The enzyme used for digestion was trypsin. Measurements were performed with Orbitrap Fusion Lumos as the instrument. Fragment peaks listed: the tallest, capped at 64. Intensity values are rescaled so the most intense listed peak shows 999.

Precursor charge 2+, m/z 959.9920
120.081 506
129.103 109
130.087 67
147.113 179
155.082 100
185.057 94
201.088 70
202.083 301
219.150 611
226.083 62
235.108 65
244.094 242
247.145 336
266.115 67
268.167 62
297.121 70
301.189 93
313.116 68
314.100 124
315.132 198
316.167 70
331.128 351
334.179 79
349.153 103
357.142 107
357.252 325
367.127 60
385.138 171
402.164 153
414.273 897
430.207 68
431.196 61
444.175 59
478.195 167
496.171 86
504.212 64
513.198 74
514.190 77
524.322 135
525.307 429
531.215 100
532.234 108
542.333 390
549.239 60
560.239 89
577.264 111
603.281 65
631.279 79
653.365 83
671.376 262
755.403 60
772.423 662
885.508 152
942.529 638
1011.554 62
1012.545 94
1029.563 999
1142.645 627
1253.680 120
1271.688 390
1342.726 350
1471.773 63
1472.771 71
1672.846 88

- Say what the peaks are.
  147.113 = y1 +K, 357.252 = y3 +PL, 414.273 = y4 +G, 542.333 = y5 +Q, 671.376 = y6 +E, 772.423 = y7 +T, 885.508 = y8 +I, 942.529 = y9 +G, 1029.563 = y10 +S, 1142.645 = y11 +L, 1271.688 = y12 +E, 1342.726 = y13 +A, 1471.773 = y14 +E, 1672.846 = y16 +SN, 247.145 = b2 +VF, 334.179 = b3 +S, 577.264 = b5 +NE, 129.103 = y1-H2O, 130.087 = y1-NH3, 525.307 = y5-NH3, 653.365 = y6-H2O, 755.403 = y7-NH3, 1011.554 = y10-H2O, 1012.545 = y10-NH3, 1253.680 = y12-H2O, 316.167 = b3-H2O, 430.207 = b4-H2O, 431.196 = b4-NH3, 560.239 = b5-NH3, 631.279 = b6-NH3, 219.150 = a2, 155.082 = int. GP, 201.088 = int. EA, 202.083 = int. SN, 226.083 = int. NE-H2O, 235.108 = int. FS, 244.094 = int. NE, 268.167 = int. GPL, 297.121 = int. NEA-H2O, 313.116 = int. SNE-H2O, 315.132 = int. NEA, 331.128 = int. SNE, 349.153 = int. FSN, 402.164 = int. SNEA, 444.175 = int. NEAE, 478.195 = int. FSNE, 120.081 = F immonium, 1472.771 = y14+i

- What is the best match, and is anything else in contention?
  VFSNEAELSGITEQGPLK
Confidence: 0.99